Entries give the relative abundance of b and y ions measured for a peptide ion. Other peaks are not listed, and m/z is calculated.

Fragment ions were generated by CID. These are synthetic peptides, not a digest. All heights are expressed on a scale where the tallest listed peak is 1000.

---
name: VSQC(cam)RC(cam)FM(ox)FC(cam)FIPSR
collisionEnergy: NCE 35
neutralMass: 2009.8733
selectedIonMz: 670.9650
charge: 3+
m_z: [1232.5010, 1085.4325, 1073.4907, 956.4097, 938.3971, 926.4553, 918.8881, 912.8937, 875.3721, 848.8644, 826.8456, 791.3287, 779.3868, 770.3036, 768.8491, 696.7694, 690.7985, 631.2980, 619.3562, 616.7541, 610.7832, 543.2199, 537.2490, 475.1969, 472.2878, 469.7022, 463.7313, 390.1971, 359.2037, 316.1527, 315.1663, 310.1818, 262.1510]
intensity: [39, 169, 91, 208, 91, 390, 52, 325, 65, 182, 675, 65, 416, 260, 234, 221, 26, 104, 1000, 182, 78, 338, 117, 52, 416, 78, 156, 65, 909, 26, 39, 26, 52]
ann: ["b9", "b8", "y8", "y14^2+", "b7", "y7", "b14^2+", "y13^2+", "b13^2+", "y12^2+", "b12^2+", "b6", "y6", "b11^2+", "y11^2+", "b10^2+", "y10^2+", "b5", "y5", "b9^2+", "y9^2+", "b8^2+", "y8^2+", "b4", "y4", "b7^2+", "y7^2+", "y6^2+", "y3", "b5^2+", "b3", "y5^2+", "y2"]

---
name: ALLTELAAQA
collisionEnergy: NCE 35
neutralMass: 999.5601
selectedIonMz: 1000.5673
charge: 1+
m_z: [929.5302, 911.5197, 816.4462, 783.4611, 712.4240, 703.3621, 641.3868, 602.3144, 528.3028, 473.2718]
intensity: [20, 1000, 20, 800, 390, 20, 120, 20, 30, 10]
ann: ["y9", "b9", "y8", "b8", "b7", "y7", "b6", "y6", "b5", "y5"]

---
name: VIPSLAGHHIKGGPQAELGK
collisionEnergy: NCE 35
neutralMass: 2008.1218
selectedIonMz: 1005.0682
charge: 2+
m_z: [1796.9766, 1692.9180, 1563.8754, 1499.8077, 1492.8383, 1428.7706, 1371.7491, 1267.7269, 1234.6902, 1210.7054, 1153.6841, 1097.6313, 1025.5891, 984.5472, 955.5340, 932.0154, 912.5050, 903.5047, 898.9919, 856.4523, 846.9626, 806.9495, 799.4308, 782.4413, 775.4461, 750.4075, 742.4094, 714.8890, 686.3782, 517.2980, 446.2609]
intensity: [20, 30, 20, 40, 20, 70, 40, 40, 110, 20, 100, 90, 120, 130, 30, 90, 130, 130, 1000, 170, 70, 20, 50, 20, 70, 30, 50, 30, 20, 20, 10]
ann: ["y18", "b17", "b16", "y15", "b15", "y14", "y13", "b13", "y12", "b12", "b11", "y11", "b10", "y10", "y19^2+", "b19^2+", "b9", "b18^2+", "y18^2+", "y9", "b17^2+", "y16^2+", "y8", "b16^2+", "b8", "y15^2+", "y7", "y14^2+", "y13^2+", "y5", "y4"]

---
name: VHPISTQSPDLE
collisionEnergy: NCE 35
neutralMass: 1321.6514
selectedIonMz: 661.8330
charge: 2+
m_z: [1175.6055, 1086.5314, 1062.5215, 947.4945, 876.3945, 850.4418, 789.3625, 763.4097, 688.3148, 635.3511, 588.3064, 560.2562, 534.3035, 531.7643, 474.2509, 473.2242, 447.2714, 425.7245, 376.1714, 261.1445, 237.1346]
intensity: [120, 80, 200, 20, 80, 680, 40, 390, 30, 60, 1000, 390, 60, 360, 110, 580, 80, 20, 10, 80, 70]
ann: ["b11", "y10", "b10", "b9", "y8", "b8", "y7", "b7", "y6", "b6", "b11^2+", "y5", "b5", "b10^2+", "b9^2+", "y4", "b4", "b8^2+", "y3", "y2", "b2"]

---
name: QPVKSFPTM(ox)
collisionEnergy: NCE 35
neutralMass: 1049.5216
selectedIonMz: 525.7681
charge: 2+
m_z: [922.4703, 885.4828, 825.4175, 726.3491, 598.2542, 511.2221, 461.7388, 443.2451, 413.2124, 364.1537, 363.6782, 267.1009, 166.0532]
intensity: [20, 20, 20, 130, 130, 110, 30, 30, 20, 1000, 30, 60, 80]
ann: ["y8", "b8", "y7", "y6", "y5", "y4", "y8^2+", "b8^2+", "y7^2+", "y3", "y6^2+", "y2", "y1"]

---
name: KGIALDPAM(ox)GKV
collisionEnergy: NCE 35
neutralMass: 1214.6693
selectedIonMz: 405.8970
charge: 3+
m_z: [766.4457, 733.3549, 695.4086, 618.3279, 598.3559, 549.8024, 544.2944, 521.2752, 515.7837, 485.7549, 483.3289, 459.2417, 457.2442, 450.2381, 423.7231, 383.7265, 370.2449, 367.1811, 348.2080, 309.6676, 303.2027, 299.2078, 261.1412, 242.1681, 225.6227, 186.1237]
intensity: [20, 30, 40, 180, 400, 270, 20, 40, 30, 20, 110, 20, 120, 310, 20, 230, 180, 140, 140, 1000, 90, 120, 20, 30, 30, 10]
ann: ["b8", "y7", "b7", "y6", "b6", "b11^2+", "y11^2+", "y5", "y10^2+", "b10^2+", "b5", "y9^2+", "b9^2+", "y4", "y8^2+", "b8^2+", "b4", "y7^2+", "b7^2+", "y6^2+", "y3", "b3", "y5^2+", "b5^2+", "y4^2+", "b2"]

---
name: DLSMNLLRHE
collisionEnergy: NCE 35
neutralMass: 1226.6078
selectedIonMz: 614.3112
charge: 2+
m_z: [1080.5619, 999.5040, 943.5030, 912.4720, 787.4019, 781.4315, 674.3178, 667.3886, 561.2337, 556.7977, 554.3045, 540.7845, 500.2556, 472.2551, 456.7396, 447.1908, 441.2205, 391.2194, 334.1979, 316.1503, 285.1194, 229.1183]
intensity: [290, 320, 730, 220, 50, 650, 150, 330, 120, 1000, 620, 560, 920, 40, 230, 30, 520, 180, 20, 130, 280, 100]
ann: ["b9", "y8", "b8", "y7", "b7", "y6", "b6", "y5", "b5", "y9^2+", "y4", "b9^2+", "y8^2+", "b8^2+", "y7^2+", "b4", "y3", "y6^2+", "y5^2+", "b3", "y2", "b2"]

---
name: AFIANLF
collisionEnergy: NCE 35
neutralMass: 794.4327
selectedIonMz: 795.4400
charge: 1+
m_z: [630.3610, 577.3344, 517.2769, 464.2504, 403.2340, 393.2133, 332.1969]
intensity: [1000, 80, 120, 50, 20, 20, 40]
ann: ["b6", "y5", "b5", "y4", "b4", "y3", "b3"]